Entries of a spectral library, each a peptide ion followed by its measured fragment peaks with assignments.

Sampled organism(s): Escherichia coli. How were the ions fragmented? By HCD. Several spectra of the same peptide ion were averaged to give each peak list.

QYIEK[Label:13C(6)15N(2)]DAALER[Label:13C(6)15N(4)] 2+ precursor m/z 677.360
90.095=37
101.071=15 [a1]
102.055=9 [imm. E]
110.072=26
119.082=8
129.066=7
129.102=20
136.076=45 [imm. Y]
137.116=54
167.104=7
185.127=70 [y1]
195.076=9
202.086=16
215.139=7
219.113=13
246.123=66
247.107=64
248.148=21
249.160=11
258.108=12 [internal-DAA]
264.134=64 [a2]
274.118=55 [b2-H2O]
275.102=7 [b2-NH3]
292.129=24 [b2]
296.146=8
301.187=10
314.169=9 [y2]
387.203=9 [b3-H2O]
405.212=9 [b3]
409.230=7
410.735=7 [y7^2+]
427.254=10 [y3]
498.291=16 [y4]
569.328=100 [y5]
668.356=11 [parent-H2O^2+]
684.355=68 [y6]
820.464=53 [y7]
931.492=15 [y8-H2O]
949.506=75 [y8]
1062.591=50 [y9]
Reliability: very high, 99%